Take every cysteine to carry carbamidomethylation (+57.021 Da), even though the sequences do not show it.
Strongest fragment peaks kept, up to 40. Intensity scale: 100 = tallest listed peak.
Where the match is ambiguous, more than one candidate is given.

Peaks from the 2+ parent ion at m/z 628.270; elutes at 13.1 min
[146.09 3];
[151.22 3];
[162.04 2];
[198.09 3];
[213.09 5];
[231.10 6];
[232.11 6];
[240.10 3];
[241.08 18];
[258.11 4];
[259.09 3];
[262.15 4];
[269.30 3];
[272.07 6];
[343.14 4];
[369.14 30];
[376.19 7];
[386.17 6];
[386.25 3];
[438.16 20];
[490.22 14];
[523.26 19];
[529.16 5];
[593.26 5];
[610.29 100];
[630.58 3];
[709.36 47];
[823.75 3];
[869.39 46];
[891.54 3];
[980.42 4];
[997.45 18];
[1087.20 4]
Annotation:
  262.15 y2
  376.19 y3
  523.26 y4
  610.29 y5
  709.36 y6
  869.39 y7
  997.45 y8
  259.09 b2
  593.26 y5-NH3
  980.42 y8-NH3
  490.22 y8-H2O 2+
  241.08 b2-H2O
  369.14 b3-H2O
  529.16 b4-H2O
  231.10 a2
  240.10 internal EQ-H2O
  258.11 internal EQ
Likeliest peptide: EEQCVSFNSR
Assignment confidence: secure
Bond coverage: 7 of 9
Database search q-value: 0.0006
Organism: Mus musculus
Stretches of unproven order: S9-R10

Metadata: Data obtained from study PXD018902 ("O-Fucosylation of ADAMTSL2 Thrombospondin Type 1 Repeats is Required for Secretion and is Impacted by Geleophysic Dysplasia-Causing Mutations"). Taxon: Mus musculus. Sample conditions: strain: HEK293T (expression host); material: purified recombinant ADAMTSL2-Myc-6xHis protein. Proteolysis was carried out with trypsin. Fragment spectra were generated by HCD and measured on Q Exactive.